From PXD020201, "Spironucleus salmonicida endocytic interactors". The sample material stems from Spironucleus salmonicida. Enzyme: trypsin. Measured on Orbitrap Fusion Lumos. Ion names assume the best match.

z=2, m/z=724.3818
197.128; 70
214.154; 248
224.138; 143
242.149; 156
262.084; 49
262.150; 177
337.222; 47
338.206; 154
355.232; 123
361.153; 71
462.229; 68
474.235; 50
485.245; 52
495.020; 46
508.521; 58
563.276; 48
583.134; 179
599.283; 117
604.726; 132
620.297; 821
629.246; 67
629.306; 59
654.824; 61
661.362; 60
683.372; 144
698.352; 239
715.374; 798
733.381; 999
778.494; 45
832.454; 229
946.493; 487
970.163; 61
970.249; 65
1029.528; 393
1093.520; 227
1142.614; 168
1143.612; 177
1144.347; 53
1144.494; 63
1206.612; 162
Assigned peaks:
262.150 → y2
462.229 → y4
563.276 → y5
620.297 → y6
733.381 → y7
832.454 → y8
946.493 → y9
1093.520 → y10
1206.612 → y11
242.149 → b2
355.232 → b3
715.374 → b6
1029.528 → y10-CH4SO
1142.614 → y11-CH4SO
224.138 → b2-H2O
337.222 → b3-H2O
338.206 → b3-NH3
485.245 → b4-NH3
599.283 → b5-NH3
698.352 → b6-NH3
214.154 → a2
262.084 → M[Oxidation]N internal
361.153 → M[Oxidation]NV internal
474.235 → IM[Oxidation]NV internal
1143.612 → y11-CH4SO+i
Potential peptides:
1. QLIM[Oxidation]NVIGTAESR | 0.99
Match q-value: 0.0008; Source protein: Chaperone protein DnaJ (SS50377_18571, V6LF16); Location: 337-349; Taxon: Spironucleus salmonicida; Observed mass: 1446.749 Da; Residues the ladder does not order: Q1-L2, A10-E11, S12-R13